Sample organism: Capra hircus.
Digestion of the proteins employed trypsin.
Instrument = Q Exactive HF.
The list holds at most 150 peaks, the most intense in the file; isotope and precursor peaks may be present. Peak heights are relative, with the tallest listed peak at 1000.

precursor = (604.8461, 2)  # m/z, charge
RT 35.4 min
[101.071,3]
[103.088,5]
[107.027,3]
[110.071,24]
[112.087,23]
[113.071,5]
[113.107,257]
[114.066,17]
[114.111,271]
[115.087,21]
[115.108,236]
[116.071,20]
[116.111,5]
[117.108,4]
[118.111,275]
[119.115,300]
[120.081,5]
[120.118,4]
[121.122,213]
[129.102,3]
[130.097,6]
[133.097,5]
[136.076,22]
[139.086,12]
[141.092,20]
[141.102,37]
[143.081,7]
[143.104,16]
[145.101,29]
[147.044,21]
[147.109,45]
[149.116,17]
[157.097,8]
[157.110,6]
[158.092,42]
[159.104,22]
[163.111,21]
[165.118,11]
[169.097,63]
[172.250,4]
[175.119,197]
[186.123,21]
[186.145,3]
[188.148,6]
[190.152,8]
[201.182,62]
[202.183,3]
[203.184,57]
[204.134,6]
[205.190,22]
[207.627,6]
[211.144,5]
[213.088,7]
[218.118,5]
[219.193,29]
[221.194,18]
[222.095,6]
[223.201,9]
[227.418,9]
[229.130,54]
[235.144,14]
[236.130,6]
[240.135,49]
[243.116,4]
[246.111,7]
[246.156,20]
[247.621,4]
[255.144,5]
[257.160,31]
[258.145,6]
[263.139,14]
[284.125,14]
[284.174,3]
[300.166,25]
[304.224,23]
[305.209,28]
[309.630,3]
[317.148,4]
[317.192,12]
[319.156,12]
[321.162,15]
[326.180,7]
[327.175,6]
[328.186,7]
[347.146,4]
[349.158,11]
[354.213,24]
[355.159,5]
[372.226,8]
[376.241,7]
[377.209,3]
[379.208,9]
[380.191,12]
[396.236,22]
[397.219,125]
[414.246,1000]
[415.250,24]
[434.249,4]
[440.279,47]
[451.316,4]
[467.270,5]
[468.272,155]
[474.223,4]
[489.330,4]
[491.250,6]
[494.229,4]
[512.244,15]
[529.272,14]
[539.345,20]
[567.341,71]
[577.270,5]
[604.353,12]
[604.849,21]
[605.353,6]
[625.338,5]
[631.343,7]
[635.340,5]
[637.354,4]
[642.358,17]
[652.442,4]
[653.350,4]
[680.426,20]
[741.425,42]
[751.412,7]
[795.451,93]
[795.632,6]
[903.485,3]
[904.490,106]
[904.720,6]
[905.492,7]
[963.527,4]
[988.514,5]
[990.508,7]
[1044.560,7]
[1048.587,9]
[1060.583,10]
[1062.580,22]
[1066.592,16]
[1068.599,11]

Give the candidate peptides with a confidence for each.
(itraq8)-YVLDPAAR
Assignment confidence: 0.99
Other possibilities: none in contention

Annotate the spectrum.
immonium R-NH3 = 112.09, reporter ion = 113.11, reporter ion = 114.11, int. AA-CO = 115.09, reporter ion = 115.11, reporter ion = 116.11, reporter ion = 117.11, reporter ion = 118.11, reporter ion = 119.12, reporter ion = 120.12, reporter ion = 121.12, immonium Y = 136.08, int. PA-CO = 141.10, int. AA = 143.08, y(1)-NH3 = 158.09, int. PA = 169.10, y(1) = 175.12, y(4)²⁺ = 207.63, int. DP = 213.09, y(2)-NH3 = 229.13, int. PAA = 240.14, y(2) = 246.16, int. DPA = 284.13, y(3)-NH3 = 300.17, y(3) = 317.19, int. VLD = 328.19, int. DPAA = 355.16, y(4)-H2O = 396.24, y(4)-NH3 = 397.22, y(4) = 414.25, y(4) M+1 = 415.25, a(1) = 440.28, b(1) = 468.27, y(5)-NH3 = 512.24, y(5) = 529.27, a(2) = 539.35, b(2) = 567.34, precursor²⁺ = 604.85, precursor²⁺ M+1 = 605.35, y(6) = 642.36, b(3) = 680.43, y(7) = 741.43, b(4) = 795.45

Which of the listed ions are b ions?
b1, b2, b3 and b4.

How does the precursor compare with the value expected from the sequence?
Theoretical m/z = 604.8507, thus error = -7.5 ppm.